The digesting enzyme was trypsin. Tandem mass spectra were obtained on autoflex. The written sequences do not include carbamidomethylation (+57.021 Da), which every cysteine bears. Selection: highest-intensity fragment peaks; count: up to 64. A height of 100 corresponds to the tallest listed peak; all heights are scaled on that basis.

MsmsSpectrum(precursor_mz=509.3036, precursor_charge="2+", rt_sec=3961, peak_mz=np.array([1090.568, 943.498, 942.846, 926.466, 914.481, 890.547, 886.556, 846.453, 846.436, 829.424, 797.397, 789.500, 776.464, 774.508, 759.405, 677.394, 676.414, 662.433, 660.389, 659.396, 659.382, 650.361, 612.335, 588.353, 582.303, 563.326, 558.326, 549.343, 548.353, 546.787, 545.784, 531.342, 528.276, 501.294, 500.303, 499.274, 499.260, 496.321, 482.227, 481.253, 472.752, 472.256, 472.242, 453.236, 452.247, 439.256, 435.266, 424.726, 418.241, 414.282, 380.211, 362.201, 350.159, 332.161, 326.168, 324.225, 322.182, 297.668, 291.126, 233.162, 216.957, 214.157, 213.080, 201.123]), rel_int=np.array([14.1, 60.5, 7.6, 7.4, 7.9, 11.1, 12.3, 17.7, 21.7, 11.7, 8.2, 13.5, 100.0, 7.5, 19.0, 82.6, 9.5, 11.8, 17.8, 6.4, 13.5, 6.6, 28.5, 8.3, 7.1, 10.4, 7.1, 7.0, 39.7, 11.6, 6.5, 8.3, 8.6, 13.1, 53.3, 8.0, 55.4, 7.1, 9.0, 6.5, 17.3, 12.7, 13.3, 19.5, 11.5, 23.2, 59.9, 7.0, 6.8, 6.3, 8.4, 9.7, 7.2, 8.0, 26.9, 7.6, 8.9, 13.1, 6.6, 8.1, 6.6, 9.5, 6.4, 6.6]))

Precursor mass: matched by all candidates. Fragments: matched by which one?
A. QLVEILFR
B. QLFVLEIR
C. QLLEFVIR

Option: A; peptide: QLVEILFR. The counts of b and y ions that match are 5 for A, 1 for B and 1 for C.

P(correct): 99%
Peaks accounted for: y6 = 776.46, y5 = 677.39, y3 = 435.27, precursor-H2O^2 = 500.30, y4 = 548.35, b4-NH3 = 453.24, y5-H2O = 659.38, b4-H2O = 452.25, a2 = 214.16, y2 = 322.18, y3-NH3 = 418.24
Likely also present: DPILFPSFIHSQK/3 at m/z 510.27, with b3 = 326.17, y3 = 362.20, b4 = 439.26, y4 = 499.26, y6 = 759.41, y8 = 943.50, y9 = 1090.57